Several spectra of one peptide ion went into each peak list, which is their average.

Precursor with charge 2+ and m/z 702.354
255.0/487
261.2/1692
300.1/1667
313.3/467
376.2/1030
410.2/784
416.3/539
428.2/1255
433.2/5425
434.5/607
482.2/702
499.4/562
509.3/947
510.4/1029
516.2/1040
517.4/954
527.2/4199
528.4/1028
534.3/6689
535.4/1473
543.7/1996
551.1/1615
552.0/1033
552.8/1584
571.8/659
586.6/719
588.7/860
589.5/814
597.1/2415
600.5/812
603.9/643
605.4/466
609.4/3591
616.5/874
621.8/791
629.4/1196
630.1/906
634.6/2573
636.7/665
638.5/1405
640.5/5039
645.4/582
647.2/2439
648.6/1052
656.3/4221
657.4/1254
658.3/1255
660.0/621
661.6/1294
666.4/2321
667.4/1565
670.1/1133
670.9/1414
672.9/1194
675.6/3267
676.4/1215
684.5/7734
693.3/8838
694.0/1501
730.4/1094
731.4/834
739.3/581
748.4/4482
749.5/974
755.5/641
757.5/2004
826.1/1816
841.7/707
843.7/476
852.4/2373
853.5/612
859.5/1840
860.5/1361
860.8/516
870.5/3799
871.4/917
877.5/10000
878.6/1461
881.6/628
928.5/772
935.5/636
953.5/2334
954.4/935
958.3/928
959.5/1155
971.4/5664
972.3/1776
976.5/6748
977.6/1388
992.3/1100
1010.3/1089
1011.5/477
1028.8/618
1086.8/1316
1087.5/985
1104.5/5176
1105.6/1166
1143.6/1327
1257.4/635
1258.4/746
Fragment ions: y(2) (261.2) | b(3) (300.1) | y(3) (376.2) | b(4)-H2O (410.2) | y(4)-NH3 (416.3) | b(4) (428.2) | y(4) (433.2) | a(5) (499.4) | b(5)-H2O (509.3) | b(5)-NH3 (510.4) | y(5)-H2O (516.2) | b(5) (527.2) | y(5) (534.3) | y(5) isotope (535.4) | y(10)++ (552.8) | y(11)++ (609.4) | y(6) (647.2) | b(6) (656.3) | b(6) isotope (657.4) | prec-H2O++ (693.3) | y(7)-H2O (730.4) | b(7)-H2O (739.3) | y(7) (748.4) | y(7) isotope (749.5) | b(7) (757.5) | b(8)-H2O (852.4) | b(8) (870.5) | b(8) isotope (871.4) | y(8) (877.5) | y(8) isotope (878.6) | b(9)-H2O (953.5) | b(9)-H2O isotope (954.4) | y(9)-NH3 (959.5) | b(9) (971.4) | b(9) isotope (972.3) | y(9) (976.5) | y(9) isotope (977.6) | y(10)-NH3 (1087.5) | y(10) (1104.5) | y(10) isotope (1105.6) | b(11) (1143.6) | b(12) (1257.4)
Peptide call: DAIQVETLTGDNK (firm, 99%)
PTMs: none
Monoisotopic mass: 1402.6940 Da
Matched intensity: 60%
Bond coverage: 11 of 12
Taxon: Schizosaccharomyces pombe
Residues the ladder does not order: D1-A2

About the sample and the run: This sample is of Schizosaccharomyces pombe origin. The experiment used CID for fragmentation. Fragment m/z values are accurate only to about 0.5.